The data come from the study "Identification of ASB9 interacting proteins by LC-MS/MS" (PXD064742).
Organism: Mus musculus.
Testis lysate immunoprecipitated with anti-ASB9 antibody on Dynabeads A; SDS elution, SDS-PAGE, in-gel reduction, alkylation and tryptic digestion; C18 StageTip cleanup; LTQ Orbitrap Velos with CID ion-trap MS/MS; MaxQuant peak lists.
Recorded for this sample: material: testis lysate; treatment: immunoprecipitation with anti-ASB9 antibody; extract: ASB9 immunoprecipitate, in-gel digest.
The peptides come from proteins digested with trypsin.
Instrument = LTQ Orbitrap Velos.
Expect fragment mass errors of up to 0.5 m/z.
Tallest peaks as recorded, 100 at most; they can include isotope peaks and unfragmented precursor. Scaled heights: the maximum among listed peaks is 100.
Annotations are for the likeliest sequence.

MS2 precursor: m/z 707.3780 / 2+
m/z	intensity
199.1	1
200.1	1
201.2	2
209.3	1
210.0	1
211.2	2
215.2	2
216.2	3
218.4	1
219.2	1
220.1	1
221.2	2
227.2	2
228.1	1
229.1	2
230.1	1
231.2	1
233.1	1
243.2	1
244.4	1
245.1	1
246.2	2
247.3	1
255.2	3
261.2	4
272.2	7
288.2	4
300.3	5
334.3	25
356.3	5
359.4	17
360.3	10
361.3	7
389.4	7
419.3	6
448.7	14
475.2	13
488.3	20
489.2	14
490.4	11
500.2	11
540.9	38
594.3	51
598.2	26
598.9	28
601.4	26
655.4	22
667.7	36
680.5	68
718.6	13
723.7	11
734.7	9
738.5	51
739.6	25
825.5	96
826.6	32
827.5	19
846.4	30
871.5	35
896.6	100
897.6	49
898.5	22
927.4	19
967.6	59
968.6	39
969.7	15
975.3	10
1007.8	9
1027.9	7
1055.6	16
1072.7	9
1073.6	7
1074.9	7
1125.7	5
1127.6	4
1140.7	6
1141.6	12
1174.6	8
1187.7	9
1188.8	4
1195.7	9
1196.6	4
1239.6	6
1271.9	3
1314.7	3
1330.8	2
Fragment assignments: 288.2 = y2 +LR, 359.4 = y3 +A, 488.3 = y4 +E, 601.4 = y5 +L, 738.5 = y6 +H, 825.5 = y7 +S, 896.6 = y8 +A, 448.7 = y8^2+, 967.6 = y9 +A, 540.9 = y10^2+ +L, 1195.7 = y11 +D, 334.3 = b3 +FAD, 1055.6 = b10, 1239.6 = b12 +AL, 201.2 = b2-18, 500.2 = b5-18, 419.3 = a4, 739.6 = y6 isotope, 826.6 = y7 isotope, 897.6 = y8 isotope, 968.6 = y9 isotope, 1196.6 = y11 isotope
Putative IDs: {"FADLAASHLEALR": "99%"}
Modifications: none; Chemical formula: C63H100N18O19; Monoisotopic mass: 1412.7412 Da; Error: +0.2 ppm; Explained intensity: 51%; Bond coverage: 11 of 12; Protein's organism: Mus musculus